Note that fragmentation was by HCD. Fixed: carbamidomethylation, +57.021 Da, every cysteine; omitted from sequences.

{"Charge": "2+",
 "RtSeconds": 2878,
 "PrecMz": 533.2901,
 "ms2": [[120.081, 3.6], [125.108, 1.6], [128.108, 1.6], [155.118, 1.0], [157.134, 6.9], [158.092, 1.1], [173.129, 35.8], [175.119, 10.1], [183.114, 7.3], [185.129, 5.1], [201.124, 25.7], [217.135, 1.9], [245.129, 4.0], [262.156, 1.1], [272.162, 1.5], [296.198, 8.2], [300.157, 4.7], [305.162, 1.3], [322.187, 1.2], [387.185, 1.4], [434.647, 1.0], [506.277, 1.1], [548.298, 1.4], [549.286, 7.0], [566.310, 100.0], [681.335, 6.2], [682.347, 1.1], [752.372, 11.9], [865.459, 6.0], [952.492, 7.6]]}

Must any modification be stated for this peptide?
No, none to report.

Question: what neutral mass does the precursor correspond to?
That works out to 1064.566 Da: (m/z − 1.00728) × 2.

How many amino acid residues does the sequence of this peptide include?
Length: 9 residues.

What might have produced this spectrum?
ISIADPFFR (prob. 0.99)

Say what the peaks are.
F immonium (120.081); int. IA-CO (157.134); y_1-NH3 (158.092); a_2 (173.129); y_1 (175.119); b_2-H2O (183.114); int. IA (185.129); b_2 (201.124); int. PF-CO (217.135); int. PF (245.129); int. SIA (272.162); b_3-H2O (296.198); int. IAD (300.157); y_2-NH3 (305.162); y_2 (322.187); y_4-H2O (548.298); y_4-NH3 (549.286); y_4 (566.310); y_5 (681.335); y_6 (752.372); y_7 (865.459); y_8 (952.492)

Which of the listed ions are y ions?
y1, y2, y4, y5, y6, y7 and y8.